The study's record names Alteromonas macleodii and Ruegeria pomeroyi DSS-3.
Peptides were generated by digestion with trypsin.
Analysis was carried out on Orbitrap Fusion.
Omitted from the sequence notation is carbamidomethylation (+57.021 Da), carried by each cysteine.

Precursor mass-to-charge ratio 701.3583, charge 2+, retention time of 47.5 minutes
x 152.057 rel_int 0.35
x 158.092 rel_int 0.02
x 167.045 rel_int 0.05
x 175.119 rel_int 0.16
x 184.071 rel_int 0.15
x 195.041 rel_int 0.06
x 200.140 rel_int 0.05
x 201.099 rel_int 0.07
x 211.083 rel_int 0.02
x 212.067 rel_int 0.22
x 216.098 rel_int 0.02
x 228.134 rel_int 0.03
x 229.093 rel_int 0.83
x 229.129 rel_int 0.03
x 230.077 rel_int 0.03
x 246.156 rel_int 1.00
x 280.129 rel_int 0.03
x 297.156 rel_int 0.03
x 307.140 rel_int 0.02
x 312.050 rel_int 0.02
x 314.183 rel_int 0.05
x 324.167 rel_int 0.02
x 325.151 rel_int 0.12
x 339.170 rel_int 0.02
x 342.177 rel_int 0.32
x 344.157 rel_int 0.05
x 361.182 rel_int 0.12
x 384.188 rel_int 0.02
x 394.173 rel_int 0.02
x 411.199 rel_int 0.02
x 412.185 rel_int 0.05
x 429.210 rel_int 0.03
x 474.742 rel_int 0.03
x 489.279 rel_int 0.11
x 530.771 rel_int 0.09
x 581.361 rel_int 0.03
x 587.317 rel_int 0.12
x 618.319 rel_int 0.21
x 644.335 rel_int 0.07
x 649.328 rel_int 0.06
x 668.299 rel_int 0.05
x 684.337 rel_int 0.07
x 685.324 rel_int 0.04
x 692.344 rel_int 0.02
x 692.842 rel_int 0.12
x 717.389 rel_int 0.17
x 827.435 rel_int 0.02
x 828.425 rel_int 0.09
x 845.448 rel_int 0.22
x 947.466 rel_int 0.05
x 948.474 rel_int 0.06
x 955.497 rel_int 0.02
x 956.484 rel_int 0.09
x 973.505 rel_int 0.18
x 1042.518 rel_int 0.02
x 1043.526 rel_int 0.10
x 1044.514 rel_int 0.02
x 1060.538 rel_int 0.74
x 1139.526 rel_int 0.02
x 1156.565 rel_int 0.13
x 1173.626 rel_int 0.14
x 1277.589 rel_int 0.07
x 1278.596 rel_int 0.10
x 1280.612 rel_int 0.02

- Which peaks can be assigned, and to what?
  - y1+ +R, 175.119
- y2+ +A, 246.156
- y3+ +D, 361.182
- y4+ +K, 489.279
- y5+ +E, 618.319
- y6+ +V, 717.389
- y7+ +Q, 845.448
- y8+ +Q, 973.505
- y9+ +S, 1060.538
- y9++, 530.771
- y10+ +L, 1173.626
- y10++, 587.317
- y11++ +N, 644.335
- b2+ +NN, 229.093
- b3+ +L, 342.177
- b4+ +S, 429.210
- b6+ +QQ, 685.324
- b10+, 1156.565
- y1-NH3+, 158.092
- y2-NH3+, 229.129
- y3-NH3+, 344.157
- y7-H2O+, 827.435
- y7-NH3+, 828.425
- y8-H2O+, 955.497
- y8-NH3+, 956.484
- y9-H2O+, 1042.518
- b2-H2O+, 211.083
- b2-NH3+, 212.067
- b3-H2O+, 324.167
- b3-NH3+, 325.151
- b4-H2O+, 411.199
- b4-NH3+, 412.185
- b6-NH3+, 668.299
- b10-NH3+, 1139.526
- a2+, 201.099
- a3+, 314.183
- precursor-NH3++, 692.842
- internal NL-CO, 200.140
- internal SQ, 216.098
- internal NL, 228.134

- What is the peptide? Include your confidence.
  #1 NNLSQQVEKDAR | firm

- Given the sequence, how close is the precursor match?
  Taking 701.3577 as the calculated m/z, the error equals +0.9 ppm.

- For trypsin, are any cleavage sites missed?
  Missed after K9; count 1.

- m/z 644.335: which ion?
  For m/z 644.335, the assignment is y11++: the last 11 residues (NLSQQVEKDAR), charge 2+.